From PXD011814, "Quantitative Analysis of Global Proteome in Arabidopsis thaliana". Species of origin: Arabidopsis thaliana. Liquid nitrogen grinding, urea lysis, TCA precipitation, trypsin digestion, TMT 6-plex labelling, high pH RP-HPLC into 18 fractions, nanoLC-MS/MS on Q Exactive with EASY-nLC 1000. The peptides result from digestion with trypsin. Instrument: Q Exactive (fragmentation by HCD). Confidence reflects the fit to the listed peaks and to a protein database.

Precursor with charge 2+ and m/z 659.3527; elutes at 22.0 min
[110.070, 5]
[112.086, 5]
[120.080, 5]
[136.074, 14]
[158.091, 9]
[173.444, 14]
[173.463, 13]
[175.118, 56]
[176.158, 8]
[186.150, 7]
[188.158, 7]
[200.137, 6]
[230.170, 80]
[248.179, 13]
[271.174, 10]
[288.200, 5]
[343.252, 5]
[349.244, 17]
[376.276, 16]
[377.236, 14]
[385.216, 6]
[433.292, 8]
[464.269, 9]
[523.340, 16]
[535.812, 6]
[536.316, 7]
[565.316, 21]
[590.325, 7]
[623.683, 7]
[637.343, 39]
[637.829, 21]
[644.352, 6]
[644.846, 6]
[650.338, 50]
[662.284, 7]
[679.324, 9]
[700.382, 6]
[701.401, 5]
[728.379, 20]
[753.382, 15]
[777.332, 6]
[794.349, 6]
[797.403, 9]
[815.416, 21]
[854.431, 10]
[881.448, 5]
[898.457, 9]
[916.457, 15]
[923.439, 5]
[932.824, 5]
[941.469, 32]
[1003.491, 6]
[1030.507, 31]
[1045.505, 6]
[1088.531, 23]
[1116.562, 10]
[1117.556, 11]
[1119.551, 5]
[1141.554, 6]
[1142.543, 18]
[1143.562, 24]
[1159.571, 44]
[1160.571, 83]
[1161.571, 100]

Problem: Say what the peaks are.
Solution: 175.12 = y1 +R, 288.20 = y2 +L, 590.33 = y5 +STN, 753.38 = y6 +Y, 854.43 = y7 +T, 941.47 = y8 +S, 377.24 = b1 +[+229.1629]-F, 464.27 = b2 +S, 565.32 = b3 +T, 728.38 = b4 +Y, 815.42 = b5 +S, 916.46 = b6 +T, 1030.51 = b7 +N, 158.09 = y1-NH3, 271.17 = y2-NH3, 385.22 = y3-NH3, 797.40 = b5-H2O, 898.46 = b6-H2O, 349.24 = a1, 700.38 = a4, 650.34 = precursor-H2O 2+, 112.09 = Imm-R-NH3, 120.08 = Imm-F, 136.07 = Imm-Y, 230.17 = cleaved tag

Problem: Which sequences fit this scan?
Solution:
#1 [+229.1629]-FSTYSTNLR | near certain